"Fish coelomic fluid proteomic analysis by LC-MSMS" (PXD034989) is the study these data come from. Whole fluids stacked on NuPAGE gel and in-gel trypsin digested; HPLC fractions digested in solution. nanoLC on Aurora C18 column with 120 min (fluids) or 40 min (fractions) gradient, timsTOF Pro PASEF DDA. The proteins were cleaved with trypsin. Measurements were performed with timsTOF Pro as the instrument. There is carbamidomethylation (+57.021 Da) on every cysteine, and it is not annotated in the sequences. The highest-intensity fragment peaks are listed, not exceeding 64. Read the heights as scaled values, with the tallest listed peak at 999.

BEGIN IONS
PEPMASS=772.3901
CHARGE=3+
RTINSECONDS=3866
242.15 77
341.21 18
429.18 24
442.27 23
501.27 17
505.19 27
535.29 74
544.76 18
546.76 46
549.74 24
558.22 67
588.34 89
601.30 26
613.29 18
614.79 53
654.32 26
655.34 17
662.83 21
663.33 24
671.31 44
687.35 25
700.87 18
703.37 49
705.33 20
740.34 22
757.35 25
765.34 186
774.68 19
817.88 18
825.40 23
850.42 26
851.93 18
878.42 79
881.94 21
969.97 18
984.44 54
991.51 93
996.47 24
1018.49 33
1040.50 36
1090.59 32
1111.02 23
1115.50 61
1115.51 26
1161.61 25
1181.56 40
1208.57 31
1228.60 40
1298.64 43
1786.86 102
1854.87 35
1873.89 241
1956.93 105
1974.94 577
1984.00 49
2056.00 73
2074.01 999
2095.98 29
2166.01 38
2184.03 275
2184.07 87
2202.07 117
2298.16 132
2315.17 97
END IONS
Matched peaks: 535.29 (y5), 765.34 (y7 +DD), 878.42 (y8 +I), 991.51 (y9 +L), 1090.59 (y10 +V), 1161.61 (y11 +A), 850.42 (y16 2+), 1786.86 (y17 +S), 1873.89 (y18 +S), 1974.94 (y19 +T), 2074.01 (y20 +V), 2202.07 (y21 +Q), 242.15 (b2 +LQ), 341.21 (b3 +V), 442.27 (b4 +T), 613.29 (b12 2+), 662.83 (b13 2+ +V), 1956.93 (y19-H2O), 2184.07 (y21-H2O), 654.32 (b13-NH3 2+), 663.33 (b13 2+ M+1)
Matches: {"LQVTSSNGEHTAVLIDDMGSLK": "high, 99%"}
Elemental formula: C97H163N27O36S
Monoisotopic mass: 2314.1475 Da
Mass error: +0.4 ppm
Matched intensity: 61%
Cleavages seen: 12 of 21
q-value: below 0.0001
Order taken from the database: N7-T11, M18-K22